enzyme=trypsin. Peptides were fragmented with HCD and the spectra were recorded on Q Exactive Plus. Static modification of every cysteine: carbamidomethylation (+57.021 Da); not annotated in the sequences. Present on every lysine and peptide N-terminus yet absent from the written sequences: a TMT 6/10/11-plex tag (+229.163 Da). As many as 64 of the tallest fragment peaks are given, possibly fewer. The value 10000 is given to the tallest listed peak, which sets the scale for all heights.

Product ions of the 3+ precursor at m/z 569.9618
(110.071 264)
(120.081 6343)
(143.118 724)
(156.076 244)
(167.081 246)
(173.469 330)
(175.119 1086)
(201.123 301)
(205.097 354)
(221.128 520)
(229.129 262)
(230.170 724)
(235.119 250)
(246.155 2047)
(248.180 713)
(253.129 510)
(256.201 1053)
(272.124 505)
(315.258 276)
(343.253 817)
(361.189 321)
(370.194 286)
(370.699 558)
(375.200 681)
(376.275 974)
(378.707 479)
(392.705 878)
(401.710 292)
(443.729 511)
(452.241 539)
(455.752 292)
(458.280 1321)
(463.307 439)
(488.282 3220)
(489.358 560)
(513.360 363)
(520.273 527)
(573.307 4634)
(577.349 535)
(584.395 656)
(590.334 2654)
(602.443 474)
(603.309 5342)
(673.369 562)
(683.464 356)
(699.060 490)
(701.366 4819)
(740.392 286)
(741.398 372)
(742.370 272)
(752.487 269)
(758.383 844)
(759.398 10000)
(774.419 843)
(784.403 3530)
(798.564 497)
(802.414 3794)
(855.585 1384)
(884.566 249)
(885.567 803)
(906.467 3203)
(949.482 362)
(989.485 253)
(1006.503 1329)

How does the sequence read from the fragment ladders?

Precursor at m/z 569.9618 and 3+, hence neutral mass 1706.864 Da.

y series, read from the C-terminus, beginning at water plus a proton (19.018):
y1 175.119: +156.101 = R
y2 246.155: +71.036 = A
y3 375.200: +129.045 = E
y4 488.282: +113.082 = L/I
y5 603.309: +115.027 = D
y(n) 759.398: +156.089 = perhaps R, or G + V (order unknown)
y(n) 906.467: +147.069 = F
Remaining mass between the last y ion and MH+: 801.40 = residues left unassigned

Reading the b ions from the N-terminus, with a proton (1.007) as the start:
b1 343.253: +342.246 = L/I with the terminal +229.16
b2 458.280: +115.027 = D
b3 573.307: +115.027 = D
b4 701.366: +128.059 = Q
b5 802.414: +101.048 = T
b6 949.482: +147.068 = F
b7 1006.503: +57.021 = G

Between the cleavages of b 1006.503 and y 603.309, by the precursor mass: 99.07 = V

Spectrum assigned to IDDQTFGVDLEAR (calc. 1706.868 Da). Telling L from I takes more than these masses.

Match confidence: almost certain
Identified fragments: 120.081 imm. F; 175.119 y1; 205.097 internal FG; 229.129 y2-NH3; 230.170 cleaved tag; 246.155 y2; 272.124 internal GVD; 315.258 a1; 343.253 b1; 375.200 y3; 458.280 b2; 488.282 y4; 573.307 b3; 603.309 y5; 673.369 a4; 701.366 b4; 742.370 y7-NH3; 759.398 y7; 774.419 a5; 784.403 b5-H2O; 802.414 b5; 906.467 y8; 949.482 b6; 989.485 b7-NH3; 1006.503 b7
Apparently also in the isolation window: AVIAVSLTSNEASDLNSK/4 at m/z 570.07, with 376.275 y1; 463.307 y2; 513.360 b3; 577.349 y3; 584.395 b4; 683.464 b5